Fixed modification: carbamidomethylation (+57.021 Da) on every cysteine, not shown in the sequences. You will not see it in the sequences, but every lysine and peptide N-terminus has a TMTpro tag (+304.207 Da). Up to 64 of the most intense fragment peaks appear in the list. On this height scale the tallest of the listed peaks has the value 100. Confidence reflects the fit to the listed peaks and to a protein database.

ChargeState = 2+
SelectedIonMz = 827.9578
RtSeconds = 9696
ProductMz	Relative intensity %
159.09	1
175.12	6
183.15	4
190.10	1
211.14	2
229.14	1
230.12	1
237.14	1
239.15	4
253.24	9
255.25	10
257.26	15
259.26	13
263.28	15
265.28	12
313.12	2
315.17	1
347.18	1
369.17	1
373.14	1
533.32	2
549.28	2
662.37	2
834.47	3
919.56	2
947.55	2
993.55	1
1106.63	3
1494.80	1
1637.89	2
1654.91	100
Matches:
1) EDLPIINSFFR | 0.90
Modified residues: only the fixed ones | Formula: C71[13C]7H120N16[15N]2O21 | Error: -2.4 ppm | Explained intensity: 51% | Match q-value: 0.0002
Ion assignments:
175.12	y1 +R
993.55	y8
1106.63	y9 +L
549.28	b2 +ED
662.37	b3 +L
1654.91	p

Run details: Sample from Cricetulus griseus. Experimental condition: run type: fraction series; strain: CHO-K1 GS; material: cells; extract: tryptic peptides, high pH reversed-phase fraction; fraction: fraction 3. Digestion enzyme: trypsin. MS/MS acquired on timsTOF Pro.